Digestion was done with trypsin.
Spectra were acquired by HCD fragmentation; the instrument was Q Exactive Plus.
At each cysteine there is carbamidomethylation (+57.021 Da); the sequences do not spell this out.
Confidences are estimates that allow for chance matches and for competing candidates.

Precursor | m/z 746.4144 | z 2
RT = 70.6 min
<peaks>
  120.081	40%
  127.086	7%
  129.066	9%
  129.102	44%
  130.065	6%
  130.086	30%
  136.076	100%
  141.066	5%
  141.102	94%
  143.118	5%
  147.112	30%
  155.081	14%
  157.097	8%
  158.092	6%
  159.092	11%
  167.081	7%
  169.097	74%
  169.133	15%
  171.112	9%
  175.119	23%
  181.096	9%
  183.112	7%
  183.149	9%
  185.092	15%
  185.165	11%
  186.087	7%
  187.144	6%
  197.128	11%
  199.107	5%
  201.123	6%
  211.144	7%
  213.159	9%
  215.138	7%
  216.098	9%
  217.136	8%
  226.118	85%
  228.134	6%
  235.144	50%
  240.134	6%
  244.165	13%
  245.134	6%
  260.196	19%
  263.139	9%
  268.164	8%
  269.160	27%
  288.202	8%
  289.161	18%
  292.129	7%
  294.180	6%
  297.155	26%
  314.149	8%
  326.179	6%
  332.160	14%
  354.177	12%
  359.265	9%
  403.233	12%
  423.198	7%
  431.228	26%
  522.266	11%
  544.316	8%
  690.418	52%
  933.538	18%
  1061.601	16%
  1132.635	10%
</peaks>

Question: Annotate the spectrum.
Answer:
ion	m/z
y1	147.112
y2	260.196
y3	359.265
y6	690.418
y9	933.538
y11	1061.601
y12	1132.635
b2	263.139
b4	431.228
y1-H2O	129.102
y1-NH3	130.086
a2	235.144
a4	403.233
GAG internal	186.087
AGS internal	216.098
PAG internal	226.118
VPA internal	268.164
PAGA internal	297.155
PSF-H2O internal	314.149
PSF internal	332.160
PAGAG internal	354.177
PSFVI internal	544.316
immonium F	120.081
immonium Y	136.076

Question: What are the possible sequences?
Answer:
  YVPAGAGSVPSFVIK (0.99)

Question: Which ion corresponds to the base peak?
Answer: That's immonium Y at m/z 136.076, in other words the immonium ion of tyrosine.

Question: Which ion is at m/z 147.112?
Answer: The peak at m/z 147.112 is the ion y1, which here means the last residue (K), charge 1+.

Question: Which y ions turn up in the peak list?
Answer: y1, y2, y3, y6, y9, y11 and y12.

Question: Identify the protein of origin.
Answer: Homocysteine synthase (metY, R4Z457, Candidatus Neomicrothrix), residues 347 to 361.